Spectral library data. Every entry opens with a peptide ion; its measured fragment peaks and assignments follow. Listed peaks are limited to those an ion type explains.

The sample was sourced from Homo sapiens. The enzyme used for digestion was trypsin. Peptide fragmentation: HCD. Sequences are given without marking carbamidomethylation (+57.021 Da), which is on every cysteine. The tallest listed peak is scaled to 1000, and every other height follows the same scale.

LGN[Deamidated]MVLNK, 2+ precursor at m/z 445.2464
129.103,111 [y1-H2O]|130.088,35 [y1-NH3]|143.119,112 [a2]|147.114,70 [y1]|171.114,173 [b2]|185.167,18 [internal-VL-CO]|213.162,24 [internal-VL]|219.082,78 [internal-N[Deamidated]M-CO]|
228.137,25 [internal-LN]|243.148,30 [y2-H2O]|244.131,55 [y2-NH3]|247.077,64 [internal-N[Deamidated]M]|261.158,301 [y2]|286.142,16 [b3]|304.100,59 [internal-GN[Deamidated]M]|327.206,23 [internal-VLN]|
346.146,74 [internal-N[Deamidated]MV]|357.216,35 [y3-NH3]|374.243,262 [y3]|403.168,61 [internal-GN[Deamidated]MV]|417.183,28 [b4]|456.287,17 [y4-NH3]|459.233,25 [internal-N[Deamidated]MVL]|473.313,233 [y4]|
488.259,46 [a5]|516.255,59 [b5]|604.354,222 [y5]|702.355,29 [y6-NH3]|719.381,358 [y6]|759.383,54 [y7-NH3]|776.403,1000 [y7]
Conf.: secure

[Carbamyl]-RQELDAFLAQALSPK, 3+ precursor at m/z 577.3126
101.071,40 [imm Q]|102.055,39 [imm E]|120.081,1000 [imm F]|129.103,157 [y1-H2O]|130.087,83 [y1-NH3]|147.113,131 [y1]|157.097,64 [y3-H2O^2]|157.133,53 [internal-LA-CO]|
185.129,60 [internal-LA]|200.103,114 [internal-AQ]|201.124,132 [internal-LS]|226.155,49 [y2-H2O]|229.118,38 [internal-LD]|244.166,328 [y2]|249.160,43 [y5-H2O^2]|271.141,78 [internal-AQA]|
313.187,113 [y3-H2O]|331.198,377 [y3]|378.686,34 [b6^2]|384.224,39 [internal-LAQA]|426.271,36 [y4-H2O]|444.282,89 [y4]|452.220,60 [b7^2]|457.214,89 [b3]|
508.763,40 [b8^2]|515.319,170 [y5]|570.301,46 [b4]|625.366,43 [y6-H2O]|626.351,74 [y6-NH3]|643.378,212 [y6]|668.299,82 [b5-NH3]|685.326,401 [b5]|
714.415,519 [y7]|739.335,78 [b6-NH3]|756.363,622 [b6]|827.498,214 [y8]|875.436,101 [a7]|886.407,87 [b7-NH3]|903.432,597 [b7]|974.570,40 [y9]|
1016.517,93 [b8]|1087.554,40 [b9]
Conf.: secure

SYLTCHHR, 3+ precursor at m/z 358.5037
110.072,104 [imm H]|112.087,28 [imm R-NH3]|133.043,47 [imm C(cam)]|136.076,289 [imm Y]|175.119,284 [y1]|187.145,77 [internal-LT-CO]|215.139,36 [internal-LT]|223.108,1000 [a2]|
225.122,62 [y3^2]|249.160,51 [internal-YL-CO]|251.103,73 [b2]|277.155,19 [internal-YL]|305.137,149 [y4^2]|312.178,151 [y2]|346.657,59 [y5-H2O^2]|355.661,294 [y5^2]|
399.144,20 [internal-TCH]|403.198,118 [y6-H2O^2]|412.204,577 [y6^2]|449.237,149 [y3]|493.736,66 [y7^2]|609.269,247 [y4]|710.317,185 [y5]
Conf.: secure